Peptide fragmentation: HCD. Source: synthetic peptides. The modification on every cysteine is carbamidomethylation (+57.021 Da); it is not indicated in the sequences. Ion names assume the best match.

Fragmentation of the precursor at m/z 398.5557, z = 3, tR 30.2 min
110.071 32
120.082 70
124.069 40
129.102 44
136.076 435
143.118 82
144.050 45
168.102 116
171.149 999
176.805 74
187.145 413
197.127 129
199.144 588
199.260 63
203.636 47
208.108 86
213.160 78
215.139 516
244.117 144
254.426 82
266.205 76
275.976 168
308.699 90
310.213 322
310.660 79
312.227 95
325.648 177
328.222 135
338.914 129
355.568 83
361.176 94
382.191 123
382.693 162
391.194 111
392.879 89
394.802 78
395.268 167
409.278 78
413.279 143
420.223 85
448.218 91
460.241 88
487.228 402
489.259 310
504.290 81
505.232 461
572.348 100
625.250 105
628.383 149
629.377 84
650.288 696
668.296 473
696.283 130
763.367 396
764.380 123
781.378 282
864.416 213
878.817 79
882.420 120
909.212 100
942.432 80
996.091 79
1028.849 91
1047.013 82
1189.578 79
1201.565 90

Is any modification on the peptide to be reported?
No, nothing to report.

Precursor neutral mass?
Multiplying (m/z − 1.00728) by 3 gives a neutral mass of 1192.645 Da.

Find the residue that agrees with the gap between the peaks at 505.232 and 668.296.
Gap: 163.064 | Match: tyrosine (Y) | Residue mass: 163.063

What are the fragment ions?
448.218 (y4), 505.232 (y5), 668.296 (y6), 781.378 (y7), 391.194 (y7 2+), 882.420 (y8), 199.144 (b2), 312.227 (b3), 413.279 (b4), 487.228 (y5-H2O), 244.117 (y5-H2O 2+), 650.288 (y6-H2O), 325.648 (y6-H2O 2+), 763.367 (y7-H2O), 382.191 (y7-H2O 2+), 864.416 (y8-H2O), 489.259 (y9-H2O 2+), 395.268 (b4-H2O), 171.149 (a2), 392.879 (parent-NH3 3+), 187.145 (internal-IT-CO), 197.127 (internal-IT-H2O), 213.160 (internal-VI), 215.139 (internal-IT), 310.213 (internal-ITL-H2O), 328.222 (internal-ITL), 136.076 (Imm-Y)

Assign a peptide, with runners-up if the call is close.
* VVITLYGSEGR	confident, 99%

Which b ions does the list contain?
b2, b3 and b4.

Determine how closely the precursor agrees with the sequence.
Calculation gives m/z 398.5557, hence an error of +0.1 ppm.

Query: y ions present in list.
y4, y5, y6, y7 and y8.

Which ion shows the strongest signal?
That's a2 at m/z 171.149, in other words the first 2 residues (VV), charge 1+, minus CO.